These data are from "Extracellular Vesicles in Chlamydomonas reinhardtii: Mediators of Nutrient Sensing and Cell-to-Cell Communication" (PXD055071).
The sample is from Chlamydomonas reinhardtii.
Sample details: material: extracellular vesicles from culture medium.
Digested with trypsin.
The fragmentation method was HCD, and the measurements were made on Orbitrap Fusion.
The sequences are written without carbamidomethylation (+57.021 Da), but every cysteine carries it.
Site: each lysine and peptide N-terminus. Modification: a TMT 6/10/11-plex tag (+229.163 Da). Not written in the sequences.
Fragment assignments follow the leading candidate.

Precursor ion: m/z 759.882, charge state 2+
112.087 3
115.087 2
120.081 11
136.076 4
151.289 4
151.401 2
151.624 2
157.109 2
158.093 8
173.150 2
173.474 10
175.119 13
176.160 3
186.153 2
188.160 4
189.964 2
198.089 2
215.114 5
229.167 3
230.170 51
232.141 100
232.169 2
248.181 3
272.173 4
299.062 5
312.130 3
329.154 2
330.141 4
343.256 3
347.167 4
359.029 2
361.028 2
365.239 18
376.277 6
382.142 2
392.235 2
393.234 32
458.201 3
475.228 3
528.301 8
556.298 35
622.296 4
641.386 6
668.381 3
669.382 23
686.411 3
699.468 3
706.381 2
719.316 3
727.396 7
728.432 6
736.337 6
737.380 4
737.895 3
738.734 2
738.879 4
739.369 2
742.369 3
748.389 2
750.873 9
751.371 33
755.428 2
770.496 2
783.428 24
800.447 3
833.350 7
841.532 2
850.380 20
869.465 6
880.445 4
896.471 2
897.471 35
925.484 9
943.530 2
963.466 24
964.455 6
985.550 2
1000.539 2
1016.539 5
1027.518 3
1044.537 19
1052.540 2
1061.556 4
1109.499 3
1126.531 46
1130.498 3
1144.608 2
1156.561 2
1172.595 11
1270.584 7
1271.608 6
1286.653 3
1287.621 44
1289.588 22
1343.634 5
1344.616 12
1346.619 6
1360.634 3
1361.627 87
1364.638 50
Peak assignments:
- y1, 175.119
- y2, 232.141
- y3, 347.167
- y4, 475.228
- y5, 622.296
- y6, 736.337
- y7, 850.380
- y8, 963.466
- y9, 1126.531
- b1, 393.234
- b2, 556.298
- b3, 669.382
- b4, 783.428
- b5, 897.471
- b6, 1044.537
- b7, 1172.595
- b8, 1287.621
- y1-H2O, 157.109
- y1-NH3, 158.093
- y2-NH3, 215.114
- y3-H2O, 329.154
- y3-NH3, 330.141
- y4-NH3, 458.201
- y6-NH3, 719.316
- y7-NH3, 833.350
- y9-NH3, 1109.499
- b5-NH3, 880.445
- b6-NH3, 1027.518
- a1, 365.239
- a2, 528.301
- a3, 641.386
- a4, 755.428
- a6, 1016.539
- a7, 1144.608
- precursor-H2O++, 750.873
- precursor-NH3++, 751.371
- imm(R-NH3), 112.087
- imm(F), 120.081
- imm(Y), 136.076
- intact tag, 230.170
Interpretation: YYLNNFQDGR (confident, 99%)
Modified residues: only the fixed ones
Molecular formula: C66[13C]4H100N17[15N]O20
Monoisotopic mass: 1517.7466 Da
Matched intensity: 64%
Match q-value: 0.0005
Taxon: Chlamydomonas reinhardtii
Observed mass: 1517.749 Da
Order not shown by the fragments: none